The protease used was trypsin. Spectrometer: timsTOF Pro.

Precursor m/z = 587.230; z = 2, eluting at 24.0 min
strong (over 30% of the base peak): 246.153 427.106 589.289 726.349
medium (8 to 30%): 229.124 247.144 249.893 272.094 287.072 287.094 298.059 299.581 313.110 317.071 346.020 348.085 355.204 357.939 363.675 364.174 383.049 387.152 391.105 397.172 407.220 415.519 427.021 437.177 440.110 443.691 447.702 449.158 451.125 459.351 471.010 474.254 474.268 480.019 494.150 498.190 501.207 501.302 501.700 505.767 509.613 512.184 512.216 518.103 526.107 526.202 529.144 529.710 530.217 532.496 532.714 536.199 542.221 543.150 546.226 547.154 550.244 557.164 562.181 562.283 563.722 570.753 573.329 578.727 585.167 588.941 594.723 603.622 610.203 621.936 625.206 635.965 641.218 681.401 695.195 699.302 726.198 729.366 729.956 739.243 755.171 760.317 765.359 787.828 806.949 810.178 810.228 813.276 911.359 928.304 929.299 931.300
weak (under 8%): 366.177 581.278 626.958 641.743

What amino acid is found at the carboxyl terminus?
Arginine (R).

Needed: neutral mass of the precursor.
1172.445 Da; that is (m/z − 1.00728) times 2.

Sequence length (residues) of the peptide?
10 amino acid residues.

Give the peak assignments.
246.153 [y2 +AR] | 474.268 [y4 +LD] | 589.289 [y5 +D] | 726.349 [y6 +H] | 363.675 [y6^2] | 443.691 [y7^2 +C[Carbamidomethyl]] | 501.207 [y8^2 +D] | 529.710 [y9^2 +G] | 585.167 [b5] | 813.276 [b7 +DL] | 928.304 [b8 +D] | 229.124 [y2-NH3] | 366.177 [internal HDL] | 526.202 [internal C[Carbamidomethyl]HDL] | 530.217 [y9^2 isotope]

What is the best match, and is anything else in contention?
DGDC[Carbamidomethyl]HDLDAR
Match probability: 99%

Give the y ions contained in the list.
y2, y4, y5, y6, y7, y8 and y9.

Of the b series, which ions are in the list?
b5, b7 and b8.

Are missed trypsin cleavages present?
None were missed.